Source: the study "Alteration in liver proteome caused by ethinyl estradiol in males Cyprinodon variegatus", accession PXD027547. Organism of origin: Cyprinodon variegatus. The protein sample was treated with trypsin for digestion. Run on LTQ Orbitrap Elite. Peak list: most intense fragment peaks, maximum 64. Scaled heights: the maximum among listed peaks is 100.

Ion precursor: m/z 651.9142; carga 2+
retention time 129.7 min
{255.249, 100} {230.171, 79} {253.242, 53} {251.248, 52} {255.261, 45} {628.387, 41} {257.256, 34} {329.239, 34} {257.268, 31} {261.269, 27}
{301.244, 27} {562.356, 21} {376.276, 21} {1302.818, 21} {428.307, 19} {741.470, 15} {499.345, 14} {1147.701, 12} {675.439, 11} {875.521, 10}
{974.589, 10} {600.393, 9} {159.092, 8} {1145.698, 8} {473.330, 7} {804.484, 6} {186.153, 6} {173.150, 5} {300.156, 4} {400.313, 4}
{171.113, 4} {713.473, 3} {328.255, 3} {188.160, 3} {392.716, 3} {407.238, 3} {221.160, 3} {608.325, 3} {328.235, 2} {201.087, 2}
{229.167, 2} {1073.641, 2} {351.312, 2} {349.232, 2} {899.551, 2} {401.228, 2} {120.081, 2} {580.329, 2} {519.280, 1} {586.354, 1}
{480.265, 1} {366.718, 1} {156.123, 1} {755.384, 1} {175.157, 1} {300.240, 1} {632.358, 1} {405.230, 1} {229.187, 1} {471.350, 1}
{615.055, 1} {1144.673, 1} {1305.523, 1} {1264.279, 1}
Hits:
1. [TMT6plex]-VVAELWK[TMT6plex], probability 0.99
Calculated mass: 1301.8113 Da | Precursor mass error: +2.0 ppm | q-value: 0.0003 | Species: Cyprinodon variegatus | Measured neutral mass: 1301.814 Da | Residues the ladder does not order: none
Peak assignments:
whole tag	230.171
b4	628.387
b1	329.239
a1	301.244
y2	562.356
y1	376.276
precursor	1302.818
b2	428.307
b5	741.470
b3	499.345
y3	675.439
y5	875.521
y6	974.589
a4	600.393
immonium W	159.092
y4	804.484
int VAE	300.156
a2	400.313
a5	713.473
a3	471.350